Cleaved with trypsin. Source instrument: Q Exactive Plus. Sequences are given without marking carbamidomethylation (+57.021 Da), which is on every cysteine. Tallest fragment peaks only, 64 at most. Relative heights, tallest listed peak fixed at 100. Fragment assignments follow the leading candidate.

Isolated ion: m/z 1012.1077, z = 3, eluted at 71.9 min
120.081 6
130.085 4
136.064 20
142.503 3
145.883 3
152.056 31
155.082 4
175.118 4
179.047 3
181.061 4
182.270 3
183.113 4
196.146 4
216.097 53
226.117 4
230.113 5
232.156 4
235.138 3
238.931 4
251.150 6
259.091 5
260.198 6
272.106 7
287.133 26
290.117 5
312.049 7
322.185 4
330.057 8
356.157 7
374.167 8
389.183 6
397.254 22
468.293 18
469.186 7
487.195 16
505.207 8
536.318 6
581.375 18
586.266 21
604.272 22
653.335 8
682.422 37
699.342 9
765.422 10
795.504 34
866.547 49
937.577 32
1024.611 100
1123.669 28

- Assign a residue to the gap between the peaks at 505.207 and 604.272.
  Observed difference: 99.065. Matching residue: valine (V). Residue mass: 99.068.

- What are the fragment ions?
  260.198 y(2)
397.254 y(3)
468.293 y(4)
581.375 y(5)
682.422 y(6)
795.504 y(7)
866.547 y(8)
937.577 y(9)
1024.611 y(10)
1123.669 y(11)
216.097 b(2)
287.133 b(3)
374.167 b(4)
505.207 b(5)
604.272 b(6)
130.085 y(1)-NH3
356.157 b(4)-H2O
487.195 b(5)-H2O
586.266 b(6)-H2O
699.342 b(7)-H2O
230.113 internal SAA
251.150 internal HL
259.091 internal EE
272.106 internal ASM-H2O
290.117 internal ASM
322.185 internal LAH
389.183 internal ASMV

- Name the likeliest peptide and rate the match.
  {"SQASMVINS(ph)DT(ph)DDEEEVSAALTLAHLK": 0.98}

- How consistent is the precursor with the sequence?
  Theoretical m/z = 1012.1048, thus error = +2.8 ppm.

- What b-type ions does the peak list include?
  b2, b3, b4, b5 and b6.